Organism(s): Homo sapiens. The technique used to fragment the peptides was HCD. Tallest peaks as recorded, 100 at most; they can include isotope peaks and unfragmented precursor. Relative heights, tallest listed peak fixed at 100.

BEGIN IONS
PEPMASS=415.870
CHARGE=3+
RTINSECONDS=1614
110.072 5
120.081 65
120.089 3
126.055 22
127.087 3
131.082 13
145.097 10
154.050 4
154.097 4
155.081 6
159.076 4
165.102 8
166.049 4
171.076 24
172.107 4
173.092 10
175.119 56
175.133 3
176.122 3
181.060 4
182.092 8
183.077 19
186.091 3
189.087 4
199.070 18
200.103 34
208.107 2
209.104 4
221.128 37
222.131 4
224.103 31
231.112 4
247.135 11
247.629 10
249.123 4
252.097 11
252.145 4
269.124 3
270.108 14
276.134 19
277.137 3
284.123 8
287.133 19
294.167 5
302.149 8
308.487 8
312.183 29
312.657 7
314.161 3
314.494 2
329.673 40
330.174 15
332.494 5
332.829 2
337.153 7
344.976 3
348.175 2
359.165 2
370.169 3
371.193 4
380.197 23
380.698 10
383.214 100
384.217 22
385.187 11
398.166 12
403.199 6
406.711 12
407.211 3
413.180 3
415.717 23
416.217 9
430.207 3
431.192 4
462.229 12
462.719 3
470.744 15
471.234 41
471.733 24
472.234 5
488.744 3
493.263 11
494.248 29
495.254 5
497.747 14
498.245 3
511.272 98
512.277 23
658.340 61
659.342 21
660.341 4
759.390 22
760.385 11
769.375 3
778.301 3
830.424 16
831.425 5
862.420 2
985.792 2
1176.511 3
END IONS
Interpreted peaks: y1 +R at 175.119; y3 +AH at 383.214; y4 +Q at 511.272; y5 +F at 658.340; y5++ at 329.673; y6 +T at 759.390; y6++ at 380.197; y7 +A at 830.424; y2-H2O at 294.167; y4-H2O at 493.263; y4-NH3 at 494.248; y4-NH3++ at 247.629; y6-H2O++ at 371.193; y7-H2O++ at 406.711; y8-H2O++ at 470.744; y8-NH3++ at 471.234; b2-H2O at 199.070; b3-H2O at 270.108; b4-H2O at 398.166; a2 at 189.087; internal-SA-CO at 131.082; internal-AT-CO at 145.097; internal-AT-H2O at 155.081; internal-SA at 159.076; internal-AQ-CO at 172.107; internal-AT at 173.092; internal-AQ at 200.103; internal-AH at 209.104; internal-TF-CO at 221.128; internal-TF-H2O at 231.112; internal-TF at 249.123; internal-SAQ-H2O at 269.124; internal-FQ at 276.134; internal-SAQ at 287.133; Imm-H at 110.072; Imm-F at 120.081; y1 13C at 176.122; internal-TF-CO 13C at 222.131; internal-FQ 13C at 277.137; y5++ 13C at 330.174; y6++ 13C at 380.698; y3 13C at 384.217; y7-H2O++ 13C at 407.211; y8-NH3++ 13C at 471.733; y8-NH3++ 13C2 at 472.234; y4-NH3 13C at 495.254; y4 13C at 512.277; y5 13C at 659.342; y5 13C2 at 660.341; y7 13C at 831.425
Likeliest peptide: ESAQATFQAHR
Estimated confidence: near certain
Modified residues: none
Molecular formula: C52H80N18O18
Monoisotopic mass: 1244.5898 Da
Intensity explained: 72%
Taxon: Homo sapiens
Observed mass: 1244.588 Da